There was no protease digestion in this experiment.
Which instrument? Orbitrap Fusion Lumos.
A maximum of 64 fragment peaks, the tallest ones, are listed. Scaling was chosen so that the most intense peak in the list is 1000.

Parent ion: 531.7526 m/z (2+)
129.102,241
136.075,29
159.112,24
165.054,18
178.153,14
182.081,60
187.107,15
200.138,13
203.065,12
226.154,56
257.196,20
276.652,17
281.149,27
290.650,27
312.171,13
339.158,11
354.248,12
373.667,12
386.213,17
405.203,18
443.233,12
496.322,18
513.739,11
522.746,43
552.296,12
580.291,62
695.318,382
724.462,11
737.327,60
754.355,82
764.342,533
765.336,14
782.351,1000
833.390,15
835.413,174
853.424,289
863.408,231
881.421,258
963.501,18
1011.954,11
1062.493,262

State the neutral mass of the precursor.
1061.491 Da [(m/z − 1.00728) × 2].

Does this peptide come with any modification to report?
Negative.

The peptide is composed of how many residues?
Residue count: 9.

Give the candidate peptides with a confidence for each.
TQRGHDSVY
Reliability: secure, 99%

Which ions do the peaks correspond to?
{"782.351": "b7", "764.342": "b7-H2O", "695.318": "b6", "853.424": "a8", "1062.493": "precursor", "881.421": "b8", "863.408": "b8-H2O", "754.355": "a7", "580.291": "b5", "182.081": "y1", "522.746": "precursor-H2O(2+)", "136.075": "Imm-Y", "290.650": "b5(2+)", "281.149": "y2", "159.112": "internal-SV-CO", "386.213": "b3", "833.390": "y7", "187.107": "internal-SV", "443.233": "b4", "203.065": "internal-DS", "552.296": "a5", "339.158": "b6-H2O(2+)"}

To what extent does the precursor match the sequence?
+1.5 ppm, based on a calculated m/z of 531.7518.

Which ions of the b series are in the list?
b3, b4, b5, b6, b7 and b8.

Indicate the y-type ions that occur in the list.
y1, y2 and y7.

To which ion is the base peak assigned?
mz=782.351; ion=b7; description=the first 7 residues (TQRGHDS), charge 1+